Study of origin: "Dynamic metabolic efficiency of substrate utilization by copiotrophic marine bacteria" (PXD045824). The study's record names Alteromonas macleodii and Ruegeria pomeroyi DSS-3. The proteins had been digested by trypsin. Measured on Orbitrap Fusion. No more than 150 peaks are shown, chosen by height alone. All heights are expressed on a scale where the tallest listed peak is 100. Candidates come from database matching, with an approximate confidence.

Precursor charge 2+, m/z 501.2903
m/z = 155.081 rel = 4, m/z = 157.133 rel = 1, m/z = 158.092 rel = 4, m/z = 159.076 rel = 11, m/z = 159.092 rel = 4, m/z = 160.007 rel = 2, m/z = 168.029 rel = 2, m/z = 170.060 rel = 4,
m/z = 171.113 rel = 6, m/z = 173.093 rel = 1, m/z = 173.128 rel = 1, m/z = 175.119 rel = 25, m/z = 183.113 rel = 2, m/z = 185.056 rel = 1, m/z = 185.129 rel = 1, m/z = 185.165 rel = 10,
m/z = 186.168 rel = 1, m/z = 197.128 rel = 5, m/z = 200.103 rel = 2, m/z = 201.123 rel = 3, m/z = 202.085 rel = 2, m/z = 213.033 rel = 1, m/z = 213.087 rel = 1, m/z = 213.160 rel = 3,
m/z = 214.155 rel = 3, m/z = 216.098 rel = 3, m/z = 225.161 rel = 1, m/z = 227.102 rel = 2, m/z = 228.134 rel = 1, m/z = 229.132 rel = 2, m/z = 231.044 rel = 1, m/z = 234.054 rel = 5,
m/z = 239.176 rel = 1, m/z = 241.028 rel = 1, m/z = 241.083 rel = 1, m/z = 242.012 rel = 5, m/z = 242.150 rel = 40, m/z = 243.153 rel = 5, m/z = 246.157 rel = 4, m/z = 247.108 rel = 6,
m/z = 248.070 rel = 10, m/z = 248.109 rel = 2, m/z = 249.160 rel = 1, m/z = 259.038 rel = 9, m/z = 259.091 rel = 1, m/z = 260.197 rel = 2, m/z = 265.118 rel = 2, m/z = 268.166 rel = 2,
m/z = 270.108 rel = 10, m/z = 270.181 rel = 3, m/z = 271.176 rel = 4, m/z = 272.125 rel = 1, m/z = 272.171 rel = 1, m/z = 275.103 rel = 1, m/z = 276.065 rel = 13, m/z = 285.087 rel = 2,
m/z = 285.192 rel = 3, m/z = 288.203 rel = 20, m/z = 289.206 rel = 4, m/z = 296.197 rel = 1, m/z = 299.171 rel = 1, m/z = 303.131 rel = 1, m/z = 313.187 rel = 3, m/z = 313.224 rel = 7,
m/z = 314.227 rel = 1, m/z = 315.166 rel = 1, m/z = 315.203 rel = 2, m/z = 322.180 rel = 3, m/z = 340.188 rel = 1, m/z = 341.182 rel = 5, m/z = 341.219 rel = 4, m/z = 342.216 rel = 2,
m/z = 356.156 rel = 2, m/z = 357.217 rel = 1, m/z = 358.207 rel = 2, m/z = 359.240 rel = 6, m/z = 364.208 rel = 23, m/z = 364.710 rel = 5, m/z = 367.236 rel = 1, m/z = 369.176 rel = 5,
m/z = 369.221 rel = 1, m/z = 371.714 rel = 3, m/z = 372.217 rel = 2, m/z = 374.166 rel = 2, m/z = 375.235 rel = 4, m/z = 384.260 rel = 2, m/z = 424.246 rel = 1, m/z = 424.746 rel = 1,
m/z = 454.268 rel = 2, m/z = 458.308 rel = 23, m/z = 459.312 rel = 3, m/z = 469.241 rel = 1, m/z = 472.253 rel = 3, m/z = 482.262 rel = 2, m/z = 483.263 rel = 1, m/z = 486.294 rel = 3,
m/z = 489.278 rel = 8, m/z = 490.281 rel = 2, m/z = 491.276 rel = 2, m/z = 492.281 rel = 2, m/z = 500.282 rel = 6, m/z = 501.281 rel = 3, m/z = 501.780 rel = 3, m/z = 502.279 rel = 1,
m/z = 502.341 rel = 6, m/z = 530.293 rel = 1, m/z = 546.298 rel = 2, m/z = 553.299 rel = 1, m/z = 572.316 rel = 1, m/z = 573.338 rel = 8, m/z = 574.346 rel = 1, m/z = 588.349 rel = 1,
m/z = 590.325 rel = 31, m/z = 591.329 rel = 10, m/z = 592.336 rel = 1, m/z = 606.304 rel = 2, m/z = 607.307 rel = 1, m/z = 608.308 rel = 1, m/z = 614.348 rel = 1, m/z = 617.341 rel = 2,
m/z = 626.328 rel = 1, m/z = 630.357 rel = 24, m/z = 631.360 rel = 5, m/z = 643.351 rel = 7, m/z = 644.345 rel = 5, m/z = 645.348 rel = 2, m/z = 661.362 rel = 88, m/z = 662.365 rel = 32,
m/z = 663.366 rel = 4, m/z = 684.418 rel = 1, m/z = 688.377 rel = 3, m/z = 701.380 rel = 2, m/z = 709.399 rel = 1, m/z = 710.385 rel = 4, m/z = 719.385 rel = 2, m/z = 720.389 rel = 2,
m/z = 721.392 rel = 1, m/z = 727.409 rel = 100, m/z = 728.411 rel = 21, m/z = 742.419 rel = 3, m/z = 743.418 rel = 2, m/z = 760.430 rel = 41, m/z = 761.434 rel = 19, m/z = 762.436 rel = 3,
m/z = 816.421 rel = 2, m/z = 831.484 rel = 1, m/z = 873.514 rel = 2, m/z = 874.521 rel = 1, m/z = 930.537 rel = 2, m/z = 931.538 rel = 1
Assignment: AGLVATNSIR
P(correct): 99%
Also possible: none close
Precursor mass error: -0.5 ppm | Protein match: site-specific DNA-methyltransferase (adenine-specific) (SPO1926, Q5LS45) | Location: 549-558
Annotated peaks: 155.08 int AT-H2O; 158.09 y1-NH3; 171.11 int GL; 173.09 int AT; 173.13 int SI-CO; 175.12 y1; 183.11 int SI-H2O; 185.17 int LV-CO; 186.17 int LV-CO 13C; 201.12 int SI; 213.16 int LV; 214.16 a3; 216.10 int TN; 242.15 b3; 243.15 b3 13C; 270.18 int GLV; 271.18 y2-NH3; 288.20 y2; 289.21 y2 13C; 303.13 int TNS; 313.22 a4; 314.23 a4 13C; 315.17 int NSI; 322.18 y6-H2O²⁺; 341.22 b4; 358.21 y3-NH3; 371.71 y7-H2O²⁺; 372.22 y7-H2O²⁺ 13C; 374.17 int ATNS; 375.24 y3; 472.25 y4-NH3; 489.28 y4; 490.28 y4 13C; 572.32 y5-H2O; 590.33 y5; 591.33 y5 13C; 592.34 y5 13C2; 643.35 y6-H2O; 661.36 y6; 662.37 y6 13C; 663.37 y6 13C2; 742.42 y7-H2O; 743.42 y7-H2O 13C; 760.43 y7; 761.43 y7 13C; 762.44 y7 13C2; 873.51 y8; 874.52 y8 13C; 930.54 y9; 931.54 y9 13C
Likely co-fragmented peptide: DC(cam)PGDVLAR (2+, m/z 501.74): 246.16 y2; 276.07 b2; 359.24 y3; 458.31 y4; 573.34 y5; 630.36 y6; 727.41 y7